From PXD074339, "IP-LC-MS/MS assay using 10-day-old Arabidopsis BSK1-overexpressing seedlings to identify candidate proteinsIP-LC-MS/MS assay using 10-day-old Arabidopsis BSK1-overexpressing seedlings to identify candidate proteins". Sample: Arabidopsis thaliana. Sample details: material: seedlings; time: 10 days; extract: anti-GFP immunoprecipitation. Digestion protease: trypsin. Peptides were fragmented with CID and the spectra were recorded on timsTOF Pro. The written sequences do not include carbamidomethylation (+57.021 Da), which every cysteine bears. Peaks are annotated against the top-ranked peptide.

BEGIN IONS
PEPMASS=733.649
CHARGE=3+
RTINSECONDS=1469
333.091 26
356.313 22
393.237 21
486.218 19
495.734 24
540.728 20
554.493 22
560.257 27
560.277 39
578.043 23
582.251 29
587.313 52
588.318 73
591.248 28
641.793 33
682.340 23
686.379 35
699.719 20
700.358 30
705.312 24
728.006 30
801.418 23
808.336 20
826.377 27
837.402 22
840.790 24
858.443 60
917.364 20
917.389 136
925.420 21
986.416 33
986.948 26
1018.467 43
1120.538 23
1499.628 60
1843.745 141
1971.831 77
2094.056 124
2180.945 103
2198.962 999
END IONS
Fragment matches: 587.313 (y5), 686.379 (y6 +V), 801.418 (y7 +D), 858.443 (y8 +G), 1018.467 (y9 +C), 560.257 (y10^2 +T), 641.793 (y11^2 +Y), 1499.628 (y13 +GC), 1843.745 (y17), 1971.831 (y18 +K), 986.416 (y18^2), 917.389 (b10), 540.728 (b11^2 +Y), 591.248 (b12^2 +T), 582.251 (b12-H2O^2), 2198.962 (prec), 333.091 (internal DGC)
Proposed peptide: GAVKGGN(+0.98)DGCYTCGDVGHFAR
ID confidence: favoured
Observed mass: 2197.925 Da